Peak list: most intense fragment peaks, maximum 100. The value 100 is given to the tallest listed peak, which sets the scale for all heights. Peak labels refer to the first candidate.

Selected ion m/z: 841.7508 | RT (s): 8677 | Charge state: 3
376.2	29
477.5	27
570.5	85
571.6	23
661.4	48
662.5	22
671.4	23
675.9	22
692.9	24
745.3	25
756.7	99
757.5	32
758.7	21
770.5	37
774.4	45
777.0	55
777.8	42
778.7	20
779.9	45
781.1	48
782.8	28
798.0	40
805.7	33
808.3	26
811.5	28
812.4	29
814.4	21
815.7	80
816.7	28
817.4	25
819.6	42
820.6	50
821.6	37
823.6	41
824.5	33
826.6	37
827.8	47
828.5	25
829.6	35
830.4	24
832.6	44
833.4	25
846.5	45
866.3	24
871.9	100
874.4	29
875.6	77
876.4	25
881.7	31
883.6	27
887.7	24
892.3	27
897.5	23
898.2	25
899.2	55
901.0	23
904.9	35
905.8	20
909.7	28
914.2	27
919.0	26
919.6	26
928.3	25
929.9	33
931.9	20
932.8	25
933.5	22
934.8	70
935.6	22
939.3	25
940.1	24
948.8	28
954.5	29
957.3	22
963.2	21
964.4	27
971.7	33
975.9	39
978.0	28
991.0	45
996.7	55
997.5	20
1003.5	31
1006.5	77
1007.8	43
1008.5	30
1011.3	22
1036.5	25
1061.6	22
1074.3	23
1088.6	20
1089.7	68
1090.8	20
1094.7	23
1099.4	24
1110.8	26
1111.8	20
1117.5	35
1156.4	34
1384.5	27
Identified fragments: {"661.4": "y5", "774.4": "y6", "1099.4": "y8", "1156.4": "y9", "1384.5": "y10", "692.9": "y10++", "671.4": "b5", "770.5": "b6", "883.6": "b7", "954.5": "b8", "570.5": "b10++", "875.6": "b14++", "1117.5": "b18++", "662.5": "y5 isotope"}
Assignment: [TMT6plex]-DVGGIVLANAC[Nethylmaleimide]GPC[Nethylmaleimide]IGQWDR (very strong, 99%)
Mods: a TMT 6/10/11-plex tag on the N-terminus, N-ethylmaleimide on C11 and N-ethylmaleimide on C14
Elemental formula: C107[13C]4H172N29[15N]O33S2
Mass error: +2.2 ppm
Bonds covered: 10 of 19
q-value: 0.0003

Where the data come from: Species: Mus musculus. The peptides result from digestion with trypsin. These are CID spectra acquired on LTQ Orbitrap Velos. Low-resolution MS/MS; allow 0.5 m/z on fragment masses.